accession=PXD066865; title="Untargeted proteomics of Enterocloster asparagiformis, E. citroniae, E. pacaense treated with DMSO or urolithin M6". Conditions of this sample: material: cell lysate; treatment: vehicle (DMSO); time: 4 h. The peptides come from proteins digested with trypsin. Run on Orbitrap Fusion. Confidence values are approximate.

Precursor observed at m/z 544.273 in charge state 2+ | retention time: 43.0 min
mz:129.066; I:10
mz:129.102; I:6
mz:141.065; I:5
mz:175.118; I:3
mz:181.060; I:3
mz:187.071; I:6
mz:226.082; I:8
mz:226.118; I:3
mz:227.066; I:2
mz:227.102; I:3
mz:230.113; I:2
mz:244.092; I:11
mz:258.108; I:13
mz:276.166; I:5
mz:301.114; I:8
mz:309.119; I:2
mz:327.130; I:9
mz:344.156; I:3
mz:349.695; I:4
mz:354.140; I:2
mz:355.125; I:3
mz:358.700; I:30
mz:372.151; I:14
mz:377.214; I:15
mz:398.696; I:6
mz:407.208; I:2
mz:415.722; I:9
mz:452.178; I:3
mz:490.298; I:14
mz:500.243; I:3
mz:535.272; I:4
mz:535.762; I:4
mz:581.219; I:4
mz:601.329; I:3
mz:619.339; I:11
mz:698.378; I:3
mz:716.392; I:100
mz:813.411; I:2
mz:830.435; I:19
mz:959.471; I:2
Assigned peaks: 175.12 -> y_1 | 276.17 -> y_2 | 377.21 -> y_3 | 490.30 -> y_4 | 619.34 -> y_5 | 716.39 -> y_6 | 358.70 -> y_6²⁺ | 830.44 -> y_7 | 415.72 -> y_7²⁺ | 959.47 -> y_8 | 129.07 -> b_2 | 258.11 -> b_3 | 372.15 -> b_4 | 601.33 -> y_5-H2O | 698.38 -> y_6-H2O | 349.70 -> y_6-H2O²⁺ | 813.41 -> y_7-NH3 | 407.21 -> y_7-NH3²⁺ | 500.24 -> y_9-NH3²⁺ | 354.14 -> b_4-H2O | 355.13 -> b_4-NH3 | 452.18 -> b_5-NH3 | 581.22 -> b_6-NH3 | 230.11 -> a_3 | 344.16 -> a_4 | 535.76 -> precursor-NH3²⁺ | 187.07 -> int(GE) | 226.08 -> int(EN-H2O) | 227.10 -> int(PE) | 244.09 -> int(EN) | 301.11 -> int(GEN)
Peptide call: AGENPELTTR
Match probability: 0.99
Mods: none
Molecular formula: C44H74N14O18
Calculated mass: 1086.5306 Da
Matched intensity: 89%
Residues the ladder does not order: A1-G2